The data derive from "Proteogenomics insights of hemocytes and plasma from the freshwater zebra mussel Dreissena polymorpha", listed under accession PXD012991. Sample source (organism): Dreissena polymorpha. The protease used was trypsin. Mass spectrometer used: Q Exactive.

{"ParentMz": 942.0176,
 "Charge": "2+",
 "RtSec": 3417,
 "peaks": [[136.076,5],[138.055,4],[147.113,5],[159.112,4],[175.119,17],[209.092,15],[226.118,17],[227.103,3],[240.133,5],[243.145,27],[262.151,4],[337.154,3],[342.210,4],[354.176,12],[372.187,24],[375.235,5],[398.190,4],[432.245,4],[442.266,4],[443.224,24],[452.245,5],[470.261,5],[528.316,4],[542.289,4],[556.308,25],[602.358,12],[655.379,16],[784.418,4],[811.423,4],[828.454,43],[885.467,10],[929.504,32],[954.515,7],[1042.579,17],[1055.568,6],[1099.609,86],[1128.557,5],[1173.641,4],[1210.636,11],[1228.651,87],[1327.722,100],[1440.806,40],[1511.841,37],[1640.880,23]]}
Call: NKEAIVEGLTPEQVISR
Estimated probability: 0.99
Elemental formula: C81H139N23O28
Precursor error: +2.5 ppm
Share of listed intensity explained: 92%
Cleavages seen: 13 of 16
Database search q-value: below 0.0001
Precursor neutral mass: 1882.021 Da
Residues the ladder does not order: N1-K2, P11-E12, Q13-V14
Fragment matches: [(175.119, "y_1"), (209.092, "internal-PE-H2O"), (226.118, "b_2-NH3"), (227.103, "internal-PE"), (243.145, "b_2"), (262.151, "y_2"), (354.176, "b_3-H2O"), (372.187, "b_3"), (375.235, "y_3"), (442.266, "internal-KEAI"), (443.224, "b_4"), (470.261, "internal-EQVI"), (528.316, "a_5"), (556.308, "b_5"), (602.358, "y_5"), (655.379, "b_6"), (784.418, "b_7"), (811.423, "y_7-NH3"), (828.454, "y_7"), (929.504, "y_8"), (954.515, "b_9"), (1042.579, "y_9"), (1055.568, "b_10"), (1099.609, "y_10"), (1210.636, "y_11-H2O"), (1228.651, "y_11"), (1327.722, "y_12"), (1440.806, "y_13"), (1511.841, "y_14"), (1640.880, "y_15")]